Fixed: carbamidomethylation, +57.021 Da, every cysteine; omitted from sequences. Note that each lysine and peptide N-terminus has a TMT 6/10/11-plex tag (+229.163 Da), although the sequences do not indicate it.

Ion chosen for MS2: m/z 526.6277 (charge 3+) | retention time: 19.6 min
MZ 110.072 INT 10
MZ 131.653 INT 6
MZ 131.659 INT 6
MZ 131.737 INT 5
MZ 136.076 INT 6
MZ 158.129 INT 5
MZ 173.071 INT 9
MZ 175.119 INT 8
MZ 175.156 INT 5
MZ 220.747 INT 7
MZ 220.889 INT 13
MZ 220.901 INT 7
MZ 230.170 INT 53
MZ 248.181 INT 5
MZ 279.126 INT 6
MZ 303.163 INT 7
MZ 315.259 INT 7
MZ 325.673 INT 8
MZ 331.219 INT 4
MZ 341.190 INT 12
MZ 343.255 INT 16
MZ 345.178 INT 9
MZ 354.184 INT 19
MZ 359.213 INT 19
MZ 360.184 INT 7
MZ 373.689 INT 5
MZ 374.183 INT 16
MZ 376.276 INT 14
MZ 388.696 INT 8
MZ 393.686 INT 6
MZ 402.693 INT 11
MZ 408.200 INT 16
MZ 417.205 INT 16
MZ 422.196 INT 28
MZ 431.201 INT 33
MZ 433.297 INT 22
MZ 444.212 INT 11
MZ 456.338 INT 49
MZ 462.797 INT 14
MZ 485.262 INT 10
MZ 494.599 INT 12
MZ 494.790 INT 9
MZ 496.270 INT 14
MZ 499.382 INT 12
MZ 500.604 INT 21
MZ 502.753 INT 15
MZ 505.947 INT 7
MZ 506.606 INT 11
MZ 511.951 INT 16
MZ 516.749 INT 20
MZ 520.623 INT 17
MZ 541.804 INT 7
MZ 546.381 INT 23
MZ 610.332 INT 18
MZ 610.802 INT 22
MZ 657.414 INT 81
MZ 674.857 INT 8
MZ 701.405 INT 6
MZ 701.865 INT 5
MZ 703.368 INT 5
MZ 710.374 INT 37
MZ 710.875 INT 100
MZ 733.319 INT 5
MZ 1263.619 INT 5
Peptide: EHIGGGTELGK and a sodium ion in place of a proton (+21.982 Da), position not fixed by the fragments [90%]
Organism: Oceanidesulfovibrio marinus | Neutral mass: 1576.861 Da
Ion assignments:
  110.072 imm(H)
  230.170 whole tag
  331.219 a1
  359.213 b1
  376.276 y1
  433.297 y2
  485.262 y8++
  496.270 b2
  516.749 b8++
  520.623 precursor-H2O+++
  541.804 y9++
  546.381 y3
  610.332 y10++

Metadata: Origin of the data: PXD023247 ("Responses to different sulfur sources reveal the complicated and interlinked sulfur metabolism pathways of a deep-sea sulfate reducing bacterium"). The sample material stems from Oceanidesulfovibrio marinus. Sample conditions: run type: fraction series; strain: CS1; material: cells. Protease: trypsin. Note that the data were acquired on Q Exactive Plus with HCD fragmentation.